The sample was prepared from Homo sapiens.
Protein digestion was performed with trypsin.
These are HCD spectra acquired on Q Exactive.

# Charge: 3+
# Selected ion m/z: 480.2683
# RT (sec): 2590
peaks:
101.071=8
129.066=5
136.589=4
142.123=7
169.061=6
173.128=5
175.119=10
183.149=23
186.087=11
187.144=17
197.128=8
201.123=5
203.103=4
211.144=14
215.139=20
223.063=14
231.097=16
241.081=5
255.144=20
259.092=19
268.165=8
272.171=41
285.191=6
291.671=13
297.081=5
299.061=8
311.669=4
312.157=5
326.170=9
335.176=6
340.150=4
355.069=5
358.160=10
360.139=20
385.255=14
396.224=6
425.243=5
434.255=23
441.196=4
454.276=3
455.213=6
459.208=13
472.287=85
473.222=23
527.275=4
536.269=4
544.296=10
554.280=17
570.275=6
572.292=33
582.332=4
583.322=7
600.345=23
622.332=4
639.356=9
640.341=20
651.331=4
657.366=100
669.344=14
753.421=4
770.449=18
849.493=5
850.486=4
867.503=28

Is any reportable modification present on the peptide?
No, there is none to report.

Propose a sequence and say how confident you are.
LTEEVPLGQSIPR (0.99)

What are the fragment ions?
- y1 +R, 175.119
- y2 +P, 272.171
- y2^2+, 136.589
- y3 +I, 385.255
- y4 +S, 472.287
- y5 +Q, 600.345
- y6 +G, 657.366
- y7 +L, 770.449
- y8 +P, 867.503
- y8^2+, 434.255
- b2 +LT, 215.139
- b4 +EE, 473.222
- b5 +V, 572.292
- b6 +P, 669.344
- y2-NH3, 255.144
- y4-H2O, 454.276
- y5-H2O, 582.332
- y5-NH3, 583.322
- y5-H2O^2+, 291.671
- y6-H2O, 639.356
- y6-NH3, 640.341
- y7-NH3, 753.421
- y8-H2O, 849.493
- b2-H2O, 197.128
- b3-H2O, 326.170
- b4-H2O, 455.213
- b5-H2O, 554.280
- b6-H2O, 651.331
- a2, 187.144
- a5, 544.296
- int. SI-CO, 173.128
- int. PL-CO, 183.149
- int. GQ, 186.087
- int. SI, 201.123
- int. TE-CO, 203.103
- int. PL, 211.144
- int. TE, 231.097
- int. EE-H2O, 241.081
- int. EE, 259.092
- int. PLG, 268.165
- int. EEV-H2O, 340.150
- int. EEV, 358.160
- int. TEE, 360.139
- int. PLGQ, 396.224
- int. TEEV, 459.208
- immonium Q, 101.071

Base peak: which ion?
The ion y6 gives the peak at m/z 657.366; it corresponds to the last 6 residues (GQSIPR), charge 1+.

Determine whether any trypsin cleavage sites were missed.
Zero.